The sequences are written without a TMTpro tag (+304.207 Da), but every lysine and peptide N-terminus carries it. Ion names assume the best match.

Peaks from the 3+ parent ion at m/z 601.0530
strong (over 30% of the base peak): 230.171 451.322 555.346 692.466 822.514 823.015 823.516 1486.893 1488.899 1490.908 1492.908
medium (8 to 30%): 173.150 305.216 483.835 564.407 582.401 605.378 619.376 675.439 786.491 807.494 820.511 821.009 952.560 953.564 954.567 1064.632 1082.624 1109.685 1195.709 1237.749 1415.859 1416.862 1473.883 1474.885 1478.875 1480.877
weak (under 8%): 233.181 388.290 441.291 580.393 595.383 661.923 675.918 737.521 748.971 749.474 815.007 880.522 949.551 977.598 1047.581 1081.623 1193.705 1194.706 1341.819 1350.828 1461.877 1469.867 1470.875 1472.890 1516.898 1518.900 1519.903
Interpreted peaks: y1 +K = 451.322, y2 +I = 564.407, y3 +Q = 692.466, y4 +D = 807.494, y6 +GL = 977.598, y7 +S = 1064.632, b1 +K = 737.521, b3^2 +SG = 441.291, b5 +LD = 1109.685, b5^2 = 555.346, b6 +Q = 1237.749, b6^2 = 619.376, b7 +I = 1350.828, b7^2 = 675.918, y3-NH3 = 675.439, precursor-NH3^3 = 595.383, tag ion = 305.216
Top hit: KSGLDQIK
Conf.: firm
Close rivals: none found
Chemical formula: C62[13C]21H144N14[15N]6O22 | Mass error: +4.5 ppm | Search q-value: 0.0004 | Precursor neutral mass: 1800.137 Da | Order taken from the database: none

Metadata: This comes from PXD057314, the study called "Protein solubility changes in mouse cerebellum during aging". Organism of origin: Mus musculus. Recorded for this sample: run type: fraction series; material: cerebellum; fraction: 20. Digestion protease: trypsin. Fragmentation was carried out by HCD, with Orbitrap Exploris 480 as the instrument.